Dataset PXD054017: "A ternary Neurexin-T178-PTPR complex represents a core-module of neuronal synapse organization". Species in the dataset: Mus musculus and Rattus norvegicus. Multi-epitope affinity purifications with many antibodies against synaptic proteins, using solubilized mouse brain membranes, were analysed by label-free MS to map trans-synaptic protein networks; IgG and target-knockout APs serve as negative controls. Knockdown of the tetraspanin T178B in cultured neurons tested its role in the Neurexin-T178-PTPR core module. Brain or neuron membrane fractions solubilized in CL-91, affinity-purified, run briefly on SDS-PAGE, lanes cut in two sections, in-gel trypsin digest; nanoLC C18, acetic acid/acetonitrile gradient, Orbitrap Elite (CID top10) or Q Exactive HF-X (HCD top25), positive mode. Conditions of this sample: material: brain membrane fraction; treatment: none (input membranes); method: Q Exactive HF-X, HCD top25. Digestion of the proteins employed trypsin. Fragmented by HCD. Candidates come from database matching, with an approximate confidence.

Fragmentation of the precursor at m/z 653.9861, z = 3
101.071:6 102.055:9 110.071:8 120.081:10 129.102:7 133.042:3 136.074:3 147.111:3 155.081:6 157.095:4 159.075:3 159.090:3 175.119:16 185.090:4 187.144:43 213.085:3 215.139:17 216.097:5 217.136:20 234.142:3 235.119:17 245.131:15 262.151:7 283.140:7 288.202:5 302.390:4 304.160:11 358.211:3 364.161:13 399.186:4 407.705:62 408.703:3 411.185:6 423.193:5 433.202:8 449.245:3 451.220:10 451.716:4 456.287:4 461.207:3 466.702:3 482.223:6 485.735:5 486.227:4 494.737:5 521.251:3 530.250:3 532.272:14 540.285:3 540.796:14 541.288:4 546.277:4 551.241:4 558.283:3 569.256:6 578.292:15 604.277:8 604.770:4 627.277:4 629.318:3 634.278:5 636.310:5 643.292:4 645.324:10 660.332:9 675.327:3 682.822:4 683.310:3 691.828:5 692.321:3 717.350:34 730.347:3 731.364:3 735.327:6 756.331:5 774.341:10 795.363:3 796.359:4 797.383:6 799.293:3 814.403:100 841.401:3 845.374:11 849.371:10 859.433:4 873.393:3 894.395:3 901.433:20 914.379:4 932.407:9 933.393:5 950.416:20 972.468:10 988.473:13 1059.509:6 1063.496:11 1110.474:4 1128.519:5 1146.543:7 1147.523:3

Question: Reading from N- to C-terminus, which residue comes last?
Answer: Arginine (R).

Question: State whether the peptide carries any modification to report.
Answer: No, none.

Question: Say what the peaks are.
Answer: y1 +R at 175.12 | y2 +E at 304.16 | y3 +E at 433.20 | y4 +V at 532.27 | y5 +Q at 660.33 | y6 +G at 717.35 | y7 +P at 814.40 | y7++ at 407.71 | y8 +S at 901.43 | y8++ at 451.22 | y9 +A at 972.47 | y12++ +PSE at 643.29 | y13++ +P at 691.83 | y16++ +PHE at 873.39 | b2 +TL at 215.14 | b4 +PH at 449.25 | b5 +E at 578.29 | b8 +PPS at 859.43 | b9 +E at 988.47 | b9++ at 494.74 | b10 +A at 1059.51 | b10++ at 530.25 | b11 +S at 1146.54 | y7-NH3 at 797.38 | y7-NH3++ at 399.19 | y13-H2O++ at 682.82 | y13-NH3++ at 683.31 | b9-H2O++ at 485.74 | b10-H2O++ at 521.25 | b11-H2O at 1128.52 | a2 at 187.14 | int PG at 155.08 | int PS-CO at 157.10 | int AS at 159.08 | int PS at 185.09 | int PH at 235.12 | int PGQ at 283.14 | int PHE at 364.16 | int EPPS at 411.19 | int PHEP at 461.21 | int PPSEA at 482.22 | int PPSEAS at 569.26 | imm. Q at 101.07 | imm. E at 102.06 | imm. H at 110.07 | y8++ isotope at 451.72 | y13++ isotope at 692.32

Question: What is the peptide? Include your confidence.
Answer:
#1 TLPHEPPSEASPGQVEER	0.99

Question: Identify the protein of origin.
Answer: Erythrocyte membrane protein band 4.1 like 1 (Epb41l1, E9PV14, Mus musculus), residues 1110 to 1127.